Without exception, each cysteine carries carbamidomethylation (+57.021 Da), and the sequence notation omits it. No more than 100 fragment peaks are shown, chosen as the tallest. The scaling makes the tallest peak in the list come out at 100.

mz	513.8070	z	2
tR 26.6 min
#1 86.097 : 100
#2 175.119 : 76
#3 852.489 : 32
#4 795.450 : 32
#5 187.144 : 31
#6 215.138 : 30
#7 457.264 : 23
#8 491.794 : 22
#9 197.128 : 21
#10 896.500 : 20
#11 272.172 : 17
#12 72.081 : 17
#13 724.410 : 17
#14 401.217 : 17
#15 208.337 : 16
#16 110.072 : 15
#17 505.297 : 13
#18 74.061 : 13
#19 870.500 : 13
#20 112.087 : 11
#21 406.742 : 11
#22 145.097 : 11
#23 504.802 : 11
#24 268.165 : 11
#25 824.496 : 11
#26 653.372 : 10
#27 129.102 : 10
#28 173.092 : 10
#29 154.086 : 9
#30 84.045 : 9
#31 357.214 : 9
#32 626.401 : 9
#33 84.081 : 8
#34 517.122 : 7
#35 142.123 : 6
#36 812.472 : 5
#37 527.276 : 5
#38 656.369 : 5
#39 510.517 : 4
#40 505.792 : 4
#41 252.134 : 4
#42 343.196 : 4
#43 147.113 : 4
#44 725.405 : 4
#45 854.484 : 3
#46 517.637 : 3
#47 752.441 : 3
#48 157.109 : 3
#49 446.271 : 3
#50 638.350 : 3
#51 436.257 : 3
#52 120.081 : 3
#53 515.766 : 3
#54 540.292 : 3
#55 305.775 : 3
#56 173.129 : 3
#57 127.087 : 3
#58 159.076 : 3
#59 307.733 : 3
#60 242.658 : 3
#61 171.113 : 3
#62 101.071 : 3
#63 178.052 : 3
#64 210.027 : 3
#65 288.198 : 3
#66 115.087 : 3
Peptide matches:
  ITAAIRPER (prob. 95%)
Modified residues: none | Elemental formula: C44H79N15O13 | Calculated mass: 1025.5982 Da | Mass error: +1.2 ppm | Explained intensity: 70% | Bonds covered: 5 of 8 | Source protein: Ribonucleoside-diphosphate reductase (RAM_14635, A0A9R0U8C9) | Precursor neutral mass: 1025.599 Da
Ion assignments: T immonium (74.061) | E-H2O immonium (84.045) | L/I immonium (86.097) | R-NH3 immonium (112.087) | internal TA-CO (145.097) | y1-H2O (157.109) | internal TA (173.092) | y1 (175.119) | a2 (187.144) | b2-H2O (197.128) | b2 (215.138) | b3-H2O (268.165) | b4 (357.214) | y3 (401.217) | y7++ (406.742) | y8++ (457.264) | parent-H2O++ (504.802) | parent-NH3++ (505.297) | y4-NH3 (540.292) | b6 (626.401) | y5-NH3 (653.372) | y6-NH3 (724.410) | y7-NH3 (795.450) | y7 (812.472) | a8 (824.496) | b8 (852.489) | y8-NH3 (896.500)

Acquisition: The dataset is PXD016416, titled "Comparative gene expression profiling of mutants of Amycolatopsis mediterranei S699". The sample derives from Amycolatopsis mediterranei S699. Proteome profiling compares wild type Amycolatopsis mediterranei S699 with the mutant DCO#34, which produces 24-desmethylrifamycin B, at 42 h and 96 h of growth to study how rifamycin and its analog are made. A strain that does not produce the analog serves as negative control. Conditions of this sample: material: cells. Protease used: trypsin. These spectra were measured on Q Exactive.